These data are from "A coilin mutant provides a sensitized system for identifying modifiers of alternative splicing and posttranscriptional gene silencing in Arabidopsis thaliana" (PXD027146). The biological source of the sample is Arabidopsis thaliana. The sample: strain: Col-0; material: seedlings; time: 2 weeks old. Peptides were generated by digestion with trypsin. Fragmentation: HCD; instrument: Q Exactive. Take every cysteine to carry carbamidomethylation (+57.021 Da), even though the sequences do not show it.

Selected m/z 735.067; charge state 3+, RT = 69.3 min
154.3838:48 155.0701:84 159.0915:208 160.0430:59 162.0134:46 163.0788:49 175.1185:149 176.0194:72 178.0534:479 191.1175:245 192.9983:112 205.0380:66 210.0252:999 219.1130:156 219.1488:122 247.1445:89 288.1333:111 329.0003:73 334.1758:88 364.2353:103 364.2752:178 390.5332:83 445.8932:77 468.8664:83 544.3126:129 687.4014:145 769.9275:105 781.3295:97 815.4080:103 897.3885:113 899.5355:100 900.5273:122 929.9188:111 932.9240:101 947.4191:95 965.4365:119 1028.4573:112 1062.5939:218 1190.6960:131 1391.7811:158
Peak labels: 175.1185 = y1 +R, 544.3126 = y4 +LQQ, 899.5355 = y7 +ELL, 1062.5939 = y8 +Y, 1190.6960 = y9 +K, 1391.7811 = y11 +NS, 769.9275 = y12^2+ +F, 219.1130 = b2 +AF, 288.1333 = b3-18, 191.1175 = a2, 334.1758 = internal-FSV
Proposed peptides:
* AFSVFLFNSKYELLLQQR (confidence 90%)
Mods: none
Chemical formula: C105H159N25O27
Monoisotopic mass: 2202.1837 Da
Share of listed intensity explained: 28%
Cleavages seen: 8 of 17
Observed mass: 2202.179 Da
Order not shown by the fragments: A1-F2, S3-L6, N8-S9, E12-L14, L15-Q17